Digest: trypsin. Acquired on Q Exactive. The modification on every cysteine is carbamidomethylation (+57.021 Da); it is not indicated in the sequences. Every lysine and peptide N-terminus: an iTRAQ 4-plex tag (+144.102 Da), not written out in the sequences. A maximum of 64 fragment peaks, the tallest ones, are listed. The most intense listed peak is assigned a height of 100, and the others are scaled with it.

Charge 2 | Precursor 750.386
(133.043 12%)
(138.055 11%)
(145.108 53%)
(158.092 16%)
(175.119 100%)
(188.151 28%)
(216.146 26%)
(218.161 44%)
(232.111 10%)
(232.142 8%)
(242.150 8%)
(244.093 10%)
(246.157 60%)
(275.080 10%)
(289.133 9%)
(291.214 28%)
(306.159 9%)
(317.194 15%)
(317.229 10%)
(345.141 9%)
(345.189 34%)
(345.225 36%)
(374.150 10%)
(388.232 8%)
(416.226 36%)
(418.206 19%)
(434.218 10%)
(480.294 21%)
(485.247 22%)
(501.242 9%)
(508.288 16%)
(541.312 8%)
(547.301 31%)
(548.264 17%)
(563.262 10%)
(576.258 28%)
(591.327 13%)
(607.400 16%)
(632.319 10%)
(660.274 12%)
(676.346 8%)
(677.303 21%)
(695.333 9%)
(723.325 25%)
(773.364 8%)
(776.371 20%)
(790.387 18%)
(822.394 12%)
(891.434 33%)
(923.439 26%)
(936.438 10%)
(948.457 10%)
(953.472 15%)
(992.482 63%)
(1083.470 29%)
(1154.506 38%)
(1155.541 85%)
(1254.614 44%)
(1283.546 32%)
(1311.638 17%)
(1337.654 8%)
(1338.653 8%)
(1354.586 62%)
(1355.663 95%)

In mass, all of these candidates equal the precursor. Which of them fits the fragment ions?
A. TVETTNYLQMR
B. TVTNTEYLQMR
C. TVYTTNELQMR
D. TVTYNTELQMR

Answer: C
The number of matched b and y ions is 9 for A, 9 for B, 14 for C and 11 for D.

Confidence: 99%
What each peak is: 175.12 is y(1), 306.16 is y(2), 434.22 is y(3), 547.30 is y(4), 676.35 is y(5), 790.39 is y(6), 891.43 is y(7), 992.48 is y(8), 1155.54 is y(9), 1254.61 is y(10), 246.16 is b(1), 345.23 is b(2), 508.29 is b(3), 953.47 is b(7), 158.09 is y(1)-NH3, 289.13 is y(2)-NH3, 773.36 is y(6)-NH3, 591.33 is b(4)-H2O, 936.44 is b(7)-NH3, 218.16 is a(1), 317.23 is a(2), 480.29 is a(3), 242.15 is int. LQ, 244.09 is int. NE, 345.14 is int. TNE, 145.11 is intact tag